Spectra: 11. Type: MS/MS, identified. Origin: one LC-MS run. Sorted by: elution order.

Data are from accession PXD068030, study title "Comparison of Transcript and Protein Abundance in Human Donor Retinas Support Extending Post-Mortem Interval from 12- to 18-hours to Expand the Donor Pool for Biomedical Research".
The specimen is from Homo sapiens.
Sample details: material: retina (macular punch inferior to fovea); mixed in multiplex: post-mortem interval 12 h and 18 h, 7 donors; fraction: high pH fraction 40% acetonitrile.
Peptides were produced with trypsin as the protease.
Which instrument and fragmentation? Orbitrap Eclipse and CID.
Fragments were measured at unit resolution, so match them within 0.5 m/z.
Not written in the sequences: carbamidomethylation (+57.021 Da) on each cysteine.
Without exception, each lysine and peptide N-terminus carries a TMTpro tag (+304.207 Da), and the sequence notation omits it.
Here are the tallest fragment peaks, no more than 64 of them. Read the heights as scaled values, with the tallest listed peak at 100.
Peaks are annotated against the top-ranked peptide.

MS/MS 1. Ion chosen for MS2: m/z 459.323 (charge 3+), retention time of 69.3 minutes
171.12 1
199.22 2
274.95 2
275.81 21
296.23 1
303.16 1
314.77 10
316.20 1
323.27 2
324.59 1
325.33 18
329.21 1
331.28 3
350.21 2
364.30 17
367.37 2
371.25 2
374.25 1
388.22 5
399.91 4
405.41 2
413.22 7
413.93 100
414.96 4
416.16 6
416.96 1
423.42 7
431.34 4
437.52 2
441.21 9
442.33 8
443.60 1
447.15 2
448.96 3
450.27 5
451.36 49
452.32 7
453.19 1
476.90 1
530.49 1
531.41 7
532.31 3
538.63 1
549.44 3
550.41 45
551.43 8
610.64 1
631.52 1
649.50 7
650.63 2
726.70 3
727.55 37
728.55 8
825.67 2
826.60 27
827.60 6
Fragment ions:
| m/z | ion |
|---|---|
| 451.36 | y1 |
| 550.41 | y2 |
| 275.81 | y2^2 |
| 649.50 | y3 |
| 325.33 | y3^2 |
| 423.42 | y5^2 |
| 531.41 | b2 |
| 314.77 | b3^2 |
| 727.55 | b4 |
| 364.30 | b4^2 |
| 826.60 | b5 |
| 413.93 | b5^2 |
| 452.32 | y1 M+1 |
| 532.31 | b2 M+1 |
| 551.43 | y2 M+1 |
| 650.63 | y3 M+1 |
| 728.55 | b4 M+1 |
| 827.60 | b5 M+1 |
Putative peptide: IIPVVVK, 0.95
Formula: C54[13C]14H120N10[15N]4O14
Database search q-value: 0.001
Source protein: N-terminal kinase-like protein (SCYL1, Q96KG9)

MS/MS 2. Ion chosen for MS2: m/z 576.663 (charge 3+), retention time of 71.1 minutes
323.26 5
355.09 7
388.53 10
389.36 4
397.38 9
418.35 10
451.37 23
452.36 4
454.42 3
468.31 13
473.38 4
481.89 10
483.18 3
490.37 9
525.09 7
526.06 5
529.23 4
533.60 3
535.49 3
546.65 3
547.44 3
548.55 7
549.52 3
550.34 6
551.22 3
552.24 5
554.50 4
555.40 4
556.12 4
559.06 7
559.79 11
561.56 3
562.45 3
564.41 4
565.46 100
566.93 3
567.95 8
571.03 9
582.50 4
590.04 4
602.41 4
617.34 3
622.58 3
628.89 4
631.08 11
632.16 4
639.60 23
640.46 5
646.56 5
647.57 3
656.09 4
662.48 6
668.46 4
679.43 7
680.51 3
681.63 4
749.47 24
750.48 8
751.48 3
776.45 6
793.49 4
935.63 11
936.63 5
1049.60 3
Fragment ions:
| m/z | ion |
|---|---|
| 451.37 | y1 |
| 565.46 | y2 |
| 679.43 | y3 |
| 793.49 | y4 |
| 397.38 | y4^2 |
| 490.37 | y5^2 |
| 418.35 | b1 |
| 602.41 | b3 |
| 749.47 | b4 |
| 935.63 | b5 |
| 468.31 | b5^2 |
| 1049.60 | b6 |
| 639.60 | b8^2 |
| 571.03 | prec-H2O^3 |
| 452.36 | y1 M+1 |
| 680.51 | y3 M+1 |
| 750.48 | b4 M+1 |
| 936.63 | b5 M+1 |
Putative peptide: LPSFWNNNK, 0.99
Formula: C68[13C]14H124N16[15N]4O20
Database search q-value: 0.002
Source protein: Carboxypeptidase M (CPM, P14384)

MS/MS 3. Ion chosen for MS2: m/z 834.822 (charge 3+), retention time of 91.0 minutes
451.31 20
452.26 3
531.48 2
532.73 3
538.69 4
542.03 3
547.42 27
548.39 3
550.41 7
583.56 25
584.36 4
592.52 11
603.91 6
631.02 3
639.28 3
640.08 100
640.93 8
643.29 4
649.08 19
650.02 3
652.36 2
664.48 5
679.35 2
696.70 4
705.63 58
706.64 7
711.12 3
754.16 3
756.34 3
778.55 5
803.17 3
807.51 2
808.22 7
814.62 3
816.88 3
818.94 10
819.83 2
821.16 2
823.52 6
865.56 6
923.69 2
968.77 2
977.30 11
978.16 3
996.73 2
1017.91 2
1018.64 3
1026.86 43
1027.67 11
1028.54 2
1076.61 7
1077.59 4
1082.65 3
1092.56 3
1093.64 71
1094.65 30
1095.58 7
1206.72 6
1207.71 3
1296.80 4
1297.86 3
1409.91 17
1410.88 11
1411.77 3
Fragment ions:
| m/z | ion |
|---|---|
| 451.31 | y1 |
| 550.41 | y2 |
| 664.48 | y3 |
| 778.55 | y4 |
| 865.56 | y5 |
| 996.73 | y6 |
| 1093.64 | y7 |
| 547.42 | y7^2 |
| 1206.72 | y8 |
| 603.91 | y8^2 |
| 711.12 | y10^2 |
| 531.48 | b2 |
| 1082.65 | b7 |
| 592.52 | b8^2 |
| 1296.80 | b9 |
| 649.08 | b9^2 |
| 1409.91 | b10 |
| 705.63 | b10^2 |
| 754.16 | b11^2 |
| 977.30 | b15^2 |
| 1026.86 | b16^2 |
| 1076.61 | y7-NH3 |
| 583.56 | b8-H2O^2 |
| 640.08 | b9-H2O^2 |
| 452.26 | y1 M+1 |
| 1077.59 | y7-NH3 M+1 |
| 1094.65 | y7 M+1 |
| 1207.71 | y8 M+1 |
| 1297.86 | b9 M+1 |
| 1410.88 | b10 M+1 |
Putative peptide: LIYSTSITLLPMSNNVK, 0.99
Formula: C101[13C]14H194N22[15N]4O32S
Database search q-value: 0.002
Source protein: NADH-ubiquinone oxidoreductase chain 2 (MT-ND2, P03891)

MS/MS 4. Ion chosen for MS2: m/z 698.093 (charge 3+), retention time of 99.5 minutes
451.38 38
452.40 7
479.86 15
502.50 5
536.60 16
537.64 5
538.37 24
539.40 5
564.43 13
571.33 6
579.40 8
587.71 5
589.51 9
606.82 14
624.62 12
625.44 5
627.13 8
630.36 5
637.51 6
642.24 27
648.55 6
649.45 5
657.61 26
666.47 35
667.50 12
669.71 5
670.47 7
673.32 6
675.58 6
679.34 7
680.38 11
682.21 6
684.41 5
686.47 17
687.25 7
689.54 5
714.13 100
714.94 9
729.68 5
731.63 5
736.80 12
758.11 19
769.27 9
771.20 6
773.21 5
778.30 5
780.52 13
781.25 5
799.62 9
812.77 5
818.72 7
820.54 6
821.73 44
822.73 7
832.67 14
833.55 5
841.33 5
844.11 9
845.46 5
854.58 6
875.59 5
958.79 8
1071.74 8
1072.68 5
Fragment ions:
| m/z | ion |
|---|---|
| 451.38 | y1 |
| 538.37 | y2 |
| 666.47 | y3 |
| 624.62 | y8^2 |
| 731.63 | b4 |
| 845.46 | b5 |
| 958.79 | b6 |
| 479.86 | b6^2 |
| 1071.74 | b7 |
| 536.60 | b7^2 |
| 657.61 | b9^2 |
| 714.13 | b10^2 |
| 821.73 | b12^2 |
| 875.59 | y5-H2O |
| 769.27 | b11-H2O^2 |
| 452.40 | y1 M+1 |
| 539.40 | y2 M+1 |
| 667.50 | y3 M+1 |
| 1072.68 | b7 M+1 |
Putative peptide: ALLENLLQNIQSK, 0.99
Formula: C81[13C]14H164N20[15N]4O27
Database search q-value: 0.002
Source protein: Inositol polyphosphate 4-phosphatase type II (INPP4B, O15327)

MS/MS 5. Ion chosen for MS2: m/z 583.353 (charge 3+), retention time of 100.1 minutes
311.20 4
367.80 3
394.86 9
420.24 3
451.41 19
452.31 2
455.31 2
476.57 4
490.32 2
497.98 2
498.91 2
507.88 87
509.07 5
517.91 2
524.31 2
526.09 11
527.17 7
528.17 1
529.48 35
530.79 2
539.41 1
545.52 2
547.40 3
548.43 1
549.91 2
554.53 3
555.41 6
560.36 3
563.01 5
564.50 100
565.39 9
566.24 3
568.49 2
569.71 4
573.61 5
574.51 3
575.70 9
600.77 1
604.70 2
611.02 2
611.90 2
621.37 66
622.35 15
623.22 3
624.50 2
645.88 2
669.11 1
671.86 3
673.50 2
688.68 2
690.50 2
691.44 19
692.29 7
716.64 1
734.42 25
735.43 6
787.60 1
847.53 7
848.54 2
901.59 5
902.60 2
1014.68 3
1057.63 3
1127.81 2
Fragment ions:
| m/z | ion |
|---|---|
| 524.31 | y3 |
| 621.37 | y4 |
| 311.20 | y4^2 |
| 734.42 | y5 |
| 367.80 | y5^2 |
| 847.53 | y6 |
| 1057.63 | y8 |
| 529.48 | y8^2 |
| 691.44 | b4 |
| 394.86 | b5^2 |
| 901.59 | b6 |
| 451.41 | b6^2 |
| 1014.68 | b7 |
| 507.88 | b7^2 |
| 564.50 | b8^2 |
| 560.36 | b3-H2O |
| 498.91 | b7-H2O^2 |
| 555.41 | b8-H2O^2 |
| 622.35 | y4 M+1 |
| 692.29 | b4 M+1 |
| 735.43 | y5 M+1 |
| 848.54 | y6 M+1 |
| 902.60 | b6 M+1 |
Putative peptide: VSSLPLLLPYWR, 0.90
Formula: C79[13C]7H135N17[15N]2O19
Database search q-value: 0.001
Source protein: Isoamyl acetate-hydrolyzing esterase 1 homolog (IAH1, Q2TAA2)

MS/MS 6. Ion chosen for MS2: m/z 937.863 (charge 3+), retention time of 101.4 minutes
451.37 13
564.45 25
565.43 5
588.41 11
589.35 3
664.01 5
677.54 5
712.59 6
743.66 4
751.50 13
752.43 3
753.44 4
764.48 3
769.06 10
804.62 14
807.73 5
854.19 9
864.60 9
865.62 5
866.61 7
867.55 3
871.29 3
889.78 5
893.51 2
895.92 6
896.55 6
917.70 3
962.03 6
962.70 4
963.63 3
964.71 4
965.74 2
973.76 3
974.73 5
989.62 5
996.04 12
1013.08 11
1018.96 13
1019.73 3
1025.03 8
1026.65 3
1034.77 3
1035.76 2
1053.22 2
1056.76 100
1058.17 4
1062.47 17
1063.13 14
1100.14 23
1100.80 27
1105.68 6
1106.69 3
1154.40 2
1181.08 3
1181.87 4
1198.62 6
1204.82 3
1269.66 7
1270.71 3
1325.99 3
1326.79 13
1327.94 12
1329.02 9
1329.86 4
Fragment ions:
| m/z | ion |
|---|---|
| 451.37 | y1 |
| 588.41 | y2 |
| 751.50 | y3 |
| 864.60 | y4 |
| 1034.77 | y6 |
| 1105.68 | y7 |
| 1204.82 | y8 |
| 743.66 | y11^2 |
| 893.51 | y15^2 |
| 973.76 | y16^2 |
| 1154.40 | y19^2 |
| 753.44 | b4 |
| 866.61 | b5 |
| 1026.65 | b6 |
| 1198.62 | b8 |
| 1269.66 | b9 |
| 1326.79 | b10 |
| 664.01 | b10^2 |
| 712.59 | b11^2 |
| 769.06 | b12^2 |
| 804.62 | b13^2 |
| 854.19 | b14^2 |
| 974.73 | b17^2 |
| 589.35 | y2 M+1 |
| 752.43 | y3 M+1 |
| 865.62 | y4 M+1 |
| 867.55 | b5 M+1 |
| 1035.76 | y6 M+1 |
| 1106.69 | y7 M+1 |
| 1270.71 | b9 M+1 |
| 1327.94 | b10 M+1 |
Putative peptide: SITFLCGDAGPLAVAAVLYHK, 0.99
Formula: C117[13C]14H209N27[15N]4O34S
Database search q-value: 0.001
Source protein: Glutathione S-transferase LANCL1 (LANCL1, O43813)

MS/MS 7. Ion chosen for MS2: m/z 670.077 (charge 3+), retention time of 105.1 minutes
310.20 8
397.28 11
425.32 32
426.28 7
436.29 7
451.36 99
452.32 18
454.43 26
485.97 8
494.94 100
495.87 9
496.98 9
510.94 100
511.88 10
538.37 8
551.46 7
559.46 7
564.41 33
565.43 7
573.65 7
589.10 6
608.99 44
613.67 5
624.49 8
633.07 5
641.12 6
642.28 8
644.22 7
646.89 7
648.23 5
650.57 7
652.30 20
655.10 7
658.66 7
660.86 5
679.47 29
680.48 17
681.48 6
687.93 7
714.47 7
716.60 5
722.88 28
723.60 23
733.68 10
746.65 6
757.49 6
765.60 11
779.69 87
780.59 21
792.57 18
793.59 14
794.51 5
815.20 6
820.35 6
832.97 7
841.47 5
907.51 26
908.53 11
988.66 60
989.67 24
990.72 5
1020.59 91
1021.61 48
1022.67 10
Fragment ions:
| m/z | ion |
|---|---|
| 451.36 | y1 |
| 564.41 | y2 |
| 679.47 | y3 |
| 792.57 | y4 |
| 988.66 | y6 |
| 494.94 | y6^2 |
| 551.46 | y7^2 |
| 436.29 | b1 |
| 907.51 | b5 |
| 454.43 | b5^2 |
| 1020.59 | b6 |
| 510.94 | b6^2 |
| 559.46 | b7^2 |
| 722.88 | b10^2 |
| 779.69 | b11^2 |
| 452.32 | y1 M+1 |
| 565.43 | y2 M+1 |
| 908.53 | b5 M+1 |
| 989.67 | y6 M+1 |
| 1021.61 | b6 M+1 |
Putative peptide: MPFINIPVLDIK, 0.99
Formula: C83[13C]14H160N16[15N]4O22S
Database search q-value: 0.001
Source protein: Reversion-inducing cysteine-rich protein with Kazal motifs (RECK, O95980)

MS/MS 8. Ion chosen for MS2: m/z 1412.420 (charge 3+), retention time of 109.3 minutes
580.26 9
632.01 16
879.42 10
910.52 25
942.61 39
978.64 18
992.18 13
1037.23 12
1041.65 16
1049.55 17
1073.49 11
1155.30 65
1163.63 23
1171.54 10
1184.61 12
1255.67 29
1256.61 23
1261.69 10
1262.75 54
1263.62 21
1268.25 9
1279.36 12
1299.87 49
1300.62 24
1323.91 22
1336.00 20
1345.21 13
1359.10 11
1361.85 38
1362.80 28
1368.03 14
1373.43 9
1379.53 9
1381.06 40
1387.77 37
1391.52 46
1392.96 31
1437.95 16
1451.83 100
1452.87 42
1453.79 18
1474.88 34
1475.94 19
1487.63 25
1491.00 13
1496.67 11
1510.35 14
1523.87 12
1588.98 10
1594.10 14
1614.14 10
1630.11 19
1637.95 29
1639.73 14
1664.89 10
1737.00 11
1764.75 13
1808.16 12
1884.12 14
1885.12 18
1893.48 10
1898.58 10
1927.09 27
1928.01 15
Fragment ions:
| m/z | ion |
|---|---|
| 580.26 | y2 |
| 1184.61 | y7 |
| 1255.67 | y8 |
| 1451.83 | y10 |
| 1884.12 | y11 |
| 942.61 | y11^2 |
| 1155.30 | y14^2 |
| 1299.87 | y17^2 |
| 1381.06 | y18^2 |
| 1437.95 | y19^2 |
| 1487.63 | y20^2 |
| 1594.10 | y22^2 |
| 879.42 | b5 |
| 978.64 | b6 |
| 1049.55 | b7 |
| 1163.63 | b8 |
| 1262.75 | b9 |
| 632.01 | b9^2 |
| 1361.85 | b10 |
| 1474.88 | b11 |
| 1637.95 | b12 |
| 1927.09 | b15 |
| 1392.96 | b19^2 |
| 1491.00 | b21^2 |
| 1764.75 | b26^2 |
| 992.18 | y12^2 or y20^3 |
| 1256.61 | y8 M+1 |
| 1263.62 | b9 M+1 |
| 1362.80 | b10 M+1 |
| 1452.87 | y10 M+1 |
| 1475.94 | b11 M+1 |
| 1885.12 | y11 M+1 |
| 1928.01 | b15 M+1 |
Putative peptide: AFVEQVANVVLYSSDYYVKPVAM[+15.9949]EEAQEK, 0.99
Formula: C174[13C]21H303N37[15N]6O58S
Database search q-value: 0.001
Source protein: S-arrestin (SAG, P10523)

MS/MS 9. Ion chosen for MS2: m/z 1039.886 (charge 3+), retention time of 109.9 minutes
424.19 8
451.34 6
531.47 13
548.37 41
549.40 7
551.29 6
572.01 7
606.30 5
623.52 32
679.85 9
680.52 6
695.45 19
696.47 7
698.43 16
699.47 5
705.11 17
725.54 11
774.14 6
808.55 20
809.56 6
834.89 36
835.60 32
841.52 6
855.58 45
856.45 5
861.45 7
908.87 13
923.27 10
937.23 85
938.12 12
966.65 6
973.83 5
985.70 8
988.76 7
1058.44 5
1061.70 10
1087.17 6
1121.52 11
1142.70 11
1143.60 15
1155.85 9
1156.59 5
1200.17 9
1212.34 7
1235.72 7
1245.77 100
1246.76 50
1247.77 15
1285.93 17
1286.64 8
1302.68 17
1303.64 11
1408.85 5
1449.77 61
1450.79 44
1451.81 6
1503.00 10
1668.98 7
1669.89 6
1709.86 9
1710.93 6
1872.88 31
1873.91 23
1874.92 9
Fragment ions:
| m/z | ion |
|---|---|
| 451.34 | y1 |
| 548.37 | y2 |
| 695.45 | y3 |
| 808.55 | y4 |
| 1061.70 | y7 |
| 531.47 | y7^2 |
| 1245.77 | y9 |
| 623.52 | y9^2 |
| 1408.85 | y10 |
| 705.11 | y10^2 |
| 1668.98 | y12 |
| 834.89 | y12^2 |
| 908.87 | y13^2 |
| 988.76 | y14^2 |
| 1142.70 | b8 |
| 1302.68 | b9 |
| 1449.77 | b10 |
| 725.54 | b10^2 |
| 774.14 | b11^2 |
| 1709.86 | b12 |
| 855.58 | b12^2 |
| 1872.88 | b13 |
| 937.23 | b13^2 |
| 985.70 | b14^2 |
| 1155.85 | b18^2 |
| 1212.34 | b19^2 |
| 1285.93 | b20^2 |
| 549.40 | y2 M+1 |
| 696.47 | y3 M+1 |
| 809.56 | y4 M+1 |
| 1246.76 | y9 M+1 |
| 1303.64 | b9 M+1 |
| 1450.79 | b10 M+1 |
| 1669.89 | y12 M+1 |
| 1710.93 | b12 M+1 |
| 1873.91 | b13 M+1 |
Putative peptide: GFSGTFQLCFPYYPSPGVLFPK, 0.90
Formula: C139[13C]14H219N27[15N]4O36S
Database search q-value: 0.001
Source protein: Heterochromatin protein 1-binding protein 3 (HP1BP3, Q5SSJ5)

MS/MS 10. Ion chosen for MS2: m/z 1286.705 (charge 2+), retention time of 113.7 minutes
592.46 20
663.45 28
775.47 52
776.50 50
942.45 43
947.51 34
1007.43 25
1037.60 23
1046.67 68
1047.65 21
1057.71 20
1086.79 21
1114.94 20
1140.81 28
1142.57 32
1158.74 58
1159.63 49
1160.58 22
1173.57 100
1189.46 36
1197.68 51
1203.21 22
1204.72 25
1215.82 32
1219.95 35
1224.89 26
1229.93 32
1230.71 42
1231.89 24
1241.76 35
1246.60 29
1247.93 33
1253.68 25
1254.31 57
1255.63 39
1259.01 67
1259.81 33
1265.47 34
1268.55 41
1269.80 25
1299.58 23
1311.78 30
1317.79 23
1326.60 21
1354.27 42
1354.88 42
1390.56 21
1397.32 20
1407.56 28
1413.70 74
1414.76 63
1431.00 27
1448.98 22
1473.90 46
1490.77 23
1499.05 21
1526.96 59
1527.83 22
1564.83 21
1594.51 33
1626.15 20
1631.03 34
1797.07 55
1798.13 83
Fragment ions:
| m/z | ion |
|---|---|
| 942.45 | y8 |
| 1142.57 | y10 |
| 1255.63 | y11 |
| 1326.60 | y12 |
| 1413.70 | y13 |
| 1526.96 | y14 |
| 1797.07 | y17 |
| 592.46 | b3 |
| 663.45 | b4 |
| 947.51 | b7 |
| 1046.67 | b8 |
| 1246.60 | b10 |
| 1317.79 | b11 |
| 1431.00 | b12 |
| 1631.03 | b14 |
| 1047.65 | b8 M+1 |
| 1414.76 | y13 M+1 |
| 1527.83 | y14 M+1 |
Putative peptide: SLSALGNVISALAEGSTYVPYR, 0.90
Formula: C109[13C]7H187N27[15N]2O36
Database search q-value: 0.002
Source protein: Kinesin-1 heavy chain (KIF5B, P33176)

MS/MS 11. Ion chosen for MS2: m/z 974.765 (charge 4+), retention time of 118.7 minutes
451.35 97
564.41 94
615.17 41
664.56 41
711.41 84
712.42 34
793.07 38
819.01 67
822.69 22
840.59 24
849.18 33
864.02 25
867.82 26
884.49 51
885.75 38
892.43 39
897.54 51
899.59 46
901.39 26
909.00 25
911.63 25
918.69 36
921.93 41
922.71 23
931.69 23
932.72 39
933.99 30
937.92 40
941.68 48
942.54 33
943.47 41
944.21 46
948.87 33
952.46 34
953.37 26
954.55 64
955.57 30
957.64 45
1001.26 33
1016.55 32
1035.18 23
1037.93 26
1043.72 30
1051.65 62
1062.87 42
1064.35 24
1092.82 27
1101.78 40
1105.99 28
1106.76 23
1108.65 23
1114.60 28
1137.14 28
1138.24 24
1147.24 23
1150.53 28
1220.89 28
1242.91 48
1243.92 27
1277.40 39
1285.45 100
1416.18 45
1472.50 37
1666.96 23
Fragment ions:
| m/z | ion |
|---|---|
| 451.35 | y1 |
| 564.41 | y2 |
| 840.59 | y4 |
| 897.54 | y5 |
| 954.55 | y6 |
| 1285.45 | y21^2 |
| 899.59 | b5 |
| 1114.60 | b8 |
| 1051.65 | b18^2 |
| 1666.96 | b30^2 |
| 952.46 | b6-H2O |
| 711.41 | b3 or y3 |
| 953.37 | b6-H2O M+1 |
| 955.57 | y6 M+1 |
Putative peptide: MFQSTAGSGGVQEDALM[+15.9949]AVSTLVEVLGGEFLK, 0.90
Formula: C159[13C]14H281N37[15N]4O55S2
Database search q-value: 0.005
Source protein: Importin subunit beta-1 (KPNB1, Q14974)